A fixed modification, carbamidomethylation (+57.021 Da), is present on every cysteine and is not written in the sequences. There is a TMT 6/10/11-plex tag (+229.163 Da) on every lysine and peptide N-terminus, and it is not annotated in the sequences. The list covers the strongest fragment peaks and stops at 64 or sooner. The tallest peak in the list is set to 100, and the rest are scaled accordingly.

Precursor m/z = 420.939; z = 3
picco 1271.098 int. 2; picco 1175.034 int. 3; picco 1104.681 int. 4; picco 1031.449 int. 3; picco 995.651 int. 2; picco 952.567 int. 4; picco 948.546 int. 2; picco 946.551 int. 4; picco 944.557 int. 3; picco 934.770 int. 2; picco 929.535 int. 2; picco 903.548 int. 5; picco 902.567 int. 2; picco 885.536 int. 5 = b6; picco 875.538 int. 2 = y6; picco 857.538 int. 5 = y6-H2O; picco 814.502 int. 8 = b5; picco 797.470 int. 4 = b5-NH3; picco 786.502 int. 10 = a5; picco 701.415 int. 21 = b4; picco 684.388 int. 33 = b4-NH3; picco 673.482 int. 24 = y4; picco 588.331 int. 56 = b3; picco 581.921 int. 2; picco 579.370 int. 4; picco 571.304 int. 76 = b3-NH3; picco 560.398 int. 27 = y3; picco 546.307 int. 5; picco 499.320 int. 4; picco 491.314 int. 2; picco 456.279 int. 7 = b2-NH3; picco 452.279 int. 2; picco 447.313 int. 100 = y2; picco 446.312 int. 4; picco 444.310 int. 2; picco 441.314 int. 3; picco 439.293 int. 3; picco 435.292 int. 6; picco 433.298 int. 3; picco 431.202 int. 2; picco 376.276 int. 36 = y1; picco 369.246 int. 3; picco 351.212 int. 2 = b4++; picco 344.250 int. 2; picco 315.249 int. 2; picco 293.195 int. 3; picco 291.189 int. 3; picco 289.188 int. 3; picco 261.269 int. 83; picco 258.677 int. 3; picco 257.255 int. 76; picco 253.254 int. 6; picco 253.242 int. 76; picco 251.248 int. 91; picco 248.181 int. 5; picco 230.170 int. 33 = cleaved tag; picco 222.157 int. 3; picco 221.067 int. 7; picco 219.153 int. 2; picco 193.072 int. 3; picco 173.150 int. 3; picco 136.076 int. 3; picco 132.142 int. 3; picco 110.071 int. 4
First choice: RSDLIAK (prob. 0.99)
Modifications: only the fixed ones; Molecular formula: C50[13C]8H103N13[15N]2O15; Calculated monoisotopic mass: 1259.7967 Da; Explained intensity: 49%; Bonds covered: 5 of 6; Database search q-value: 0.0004; From protein: Template-activating factor I (MGAL_10B048940, A0A8B6HGW7); Residues: 93-99; Organism: Mytilus galloprovincialis

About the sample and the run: Species of origin: Mytilus galloprovincialis. Sample conditions: run type: fraction series; material: gills; mixed conditions: control, solvent control (acetone) and TDCPP 10 µg/L at 7 and 28 days; extract: high pH reversed-phase peptide fraction; fraction: fraction 6. Digest: trypsin. The instrument in this experiment was LTQ Orbitrap Elite.